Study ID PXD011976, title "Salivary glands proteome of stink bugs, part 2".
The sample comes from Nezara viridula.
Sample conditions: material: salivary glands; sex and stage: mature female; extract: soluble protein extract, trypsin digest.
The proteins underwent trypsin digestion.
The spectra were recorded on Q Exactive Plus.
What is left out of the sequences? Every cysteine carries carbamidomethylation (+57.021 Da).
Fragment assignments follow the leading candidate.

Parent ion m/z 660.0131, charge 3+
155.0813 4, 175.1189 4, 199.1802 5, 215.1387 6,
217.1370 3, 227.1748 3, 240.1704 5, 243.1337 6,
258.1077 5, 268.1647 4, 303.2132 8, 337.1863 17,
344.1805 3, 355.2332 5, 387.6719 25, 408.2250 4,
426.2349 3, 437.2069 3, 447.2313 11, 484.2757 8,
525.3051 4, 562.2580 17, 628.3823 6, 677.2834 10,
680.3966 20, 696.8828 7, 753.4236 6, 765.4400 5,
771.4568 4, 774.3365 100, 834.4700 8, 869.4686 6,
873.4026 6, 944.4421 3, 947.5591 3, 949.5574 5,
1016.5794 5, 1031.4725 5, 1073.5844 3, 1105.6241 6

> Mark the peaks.
y1	175.1189
y4	447.2313
y5	562.2580
y6	677.2834
y7	774.3365
y7²⁺	387.6719
y8	873.4026
y8²⁺	437.2069
y9	944.4421
y10	1031.4725
b2	227.1748
b3	355.2332
b4	484.2757
b6	680.3966
b8	834.4700
b9	947.5591
b11	1105.6241
b10-H2O	1016.5794
a2	199.1802
internal-PG	155.0813
internal-QE	258.1077
internal-PGI	268.1647
internal-PGISA	426.2349
internal-PGISAV	525.3051

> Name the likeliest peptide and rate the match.
LLQEPVPGISAVPDDSNAR
Conf.: 99%

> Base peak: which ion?
The identity of the m/z 774.3365 peak is y7: the last 7 residues (PDDSNAR), charge 1+.